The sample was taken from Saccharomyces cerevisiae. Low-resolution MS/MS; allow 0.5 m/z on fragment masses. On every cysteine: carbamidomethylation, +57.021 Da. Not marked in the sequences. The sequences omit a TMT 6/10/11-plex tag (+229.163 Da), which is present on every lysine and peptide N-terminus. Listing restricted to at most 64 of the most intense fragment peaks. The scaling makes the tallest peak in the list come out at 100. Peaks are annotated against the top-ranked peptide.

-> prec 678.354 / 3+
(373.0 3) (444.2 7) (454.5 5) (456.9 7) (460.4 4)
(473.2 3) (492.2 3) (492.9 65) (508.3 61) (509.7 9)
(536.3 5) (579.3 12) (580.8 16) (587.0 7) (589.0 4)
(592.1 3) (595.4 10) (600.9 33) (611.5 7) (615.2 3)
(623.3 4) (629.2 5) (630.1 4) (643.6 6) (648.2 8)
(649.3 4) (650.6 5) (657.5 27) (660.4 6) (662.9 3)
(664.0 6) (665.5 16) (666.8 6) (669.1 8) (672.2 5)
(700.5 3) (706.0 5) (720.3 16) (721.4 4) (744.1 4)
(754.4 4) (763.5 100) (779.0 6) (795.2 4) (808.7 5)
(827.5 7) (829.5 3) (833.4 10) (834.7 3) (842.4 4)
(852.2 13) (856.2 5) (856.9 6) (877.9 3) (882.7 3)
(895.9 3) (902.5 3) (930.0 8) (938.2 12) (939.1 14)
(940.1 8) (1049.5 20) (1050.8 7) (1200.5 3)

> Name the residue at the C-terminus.
R, arginine.

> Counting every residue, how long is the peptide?
Its length is 14 residues.

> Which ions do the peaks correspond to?
508.3	y3
623.3	y4
720.3	y5
833.4	y6
1049.5	y8
662.9	y10 2+
492.9	b6 2+
536.3	b7 2+
1200.5	b8
600.9	b8 2+
657.5	b9 2+
706.0	b10 2+
763.5	b11 2+
930.0	b13 2+
595.4	b3-NH3
648.2	b9-H2O 2+
721.4	y5 M+1

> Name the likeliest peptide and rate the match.
IRIPCDSELPDWFR
Reliability: almost certain
Alternatives: none

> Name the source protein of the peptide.
Protein OCA4 (OCA4, P25366), residues 325 to 338.